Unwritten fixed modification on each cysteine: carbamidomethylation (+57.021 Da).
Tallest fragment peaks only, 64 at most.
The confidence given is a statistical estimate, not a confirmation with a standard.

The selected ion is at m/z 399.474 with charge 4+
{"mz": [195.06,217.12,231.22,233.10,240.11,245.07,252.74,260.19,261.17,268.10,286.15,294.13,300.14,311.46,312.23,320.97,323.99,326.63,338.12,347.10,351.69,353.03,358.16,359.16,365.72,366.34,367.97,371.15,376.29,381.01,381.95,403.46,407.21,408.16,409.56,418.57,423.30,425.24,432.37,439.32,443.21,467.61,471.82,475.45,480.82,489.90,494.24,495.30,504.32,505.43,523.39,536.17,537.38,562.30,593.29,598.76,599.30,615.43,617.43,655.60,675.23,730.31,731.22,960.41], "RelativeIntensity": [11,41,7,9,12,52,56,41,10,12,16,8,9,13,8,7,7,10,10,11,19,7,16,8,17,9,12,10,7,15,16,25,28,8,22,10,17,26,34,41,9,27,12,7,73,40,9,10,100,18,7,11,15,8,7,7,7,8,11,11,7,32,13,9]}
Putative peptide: N(+0.98)GLLHGHFTLPFLK
ID confidence: probable, 95%
Alternatives: nothing close
Modifications: deamidation on N1; Formula: C77H115N19O18; Explained intensity: 50%; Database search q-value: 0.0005; Protein: Elongator complex protein 1 (Elp1, Q7TT37)
Fragment ions:
y4++ 252.74
y2 260.19
b3-H2O 268.10
b3 286.15
b7++ 365.72
y3 407.21
y3 isotope 408.16
b8++ 439.32
b9-H2O++ 480.82
b9++ 489.90
y13+++ 494.24
y4 504.32
y4 isotope 505.43
b5 536.17
b10-H2O++ 537.38
b6 593.29
y10++ 598.76
y5 617.43
y11++ 655.60
b7 730.31
b7 isotope 731.22
b9-H2O 960.41

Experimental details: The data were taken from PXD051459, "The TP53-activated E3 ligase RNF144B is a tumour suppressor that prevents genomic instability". Derived from Mus musculus. The digestion used trypsin. Data were collected with HCD fragmentation on Orbitrap Eclipse. Fragment masses are of low resolution, good to about 0.5 m/z.